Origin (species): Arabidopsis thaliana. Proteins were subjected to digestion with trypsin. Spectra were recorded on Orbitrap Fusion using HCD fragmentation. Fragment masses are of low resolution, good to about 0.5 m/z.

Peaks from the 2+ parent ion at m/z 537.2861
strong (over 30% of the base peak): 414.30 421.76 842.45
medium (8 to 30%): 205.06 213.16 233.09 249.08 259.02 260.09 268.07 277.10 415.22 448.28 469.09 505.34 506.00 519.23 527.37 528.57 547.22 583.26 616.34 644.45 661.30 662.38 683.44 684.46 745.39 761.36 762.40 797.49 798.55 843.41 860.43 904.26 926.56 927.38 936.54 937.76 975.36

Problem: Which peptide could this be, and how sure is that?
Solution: M[Oxidation]ENGVIPGIK (very high)

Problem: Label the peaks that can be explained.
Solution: 414.30 is y4 | 415.22 is y4 iso1 | 797.49 is y8 | 683.44 is y7 | 527.37 is y5 | 249.08 is a2 | 277.10 is b2 | 547.22 is b5 | 519.23 is a5 | 927.38 is b9 | 259.02 is b2-18 | 684.46 is y7 iso1 | 926.56 is y9 | 448.28 is b4

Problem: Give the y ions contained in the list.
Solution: y4, y5, y7, y8 and y9.

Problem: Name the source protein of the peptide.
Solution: Fructose-bisphosphate aldolase 5, cytosolic (FBA5, O65581), residues 94 to 103 (other genes whose proteins hold it: 3).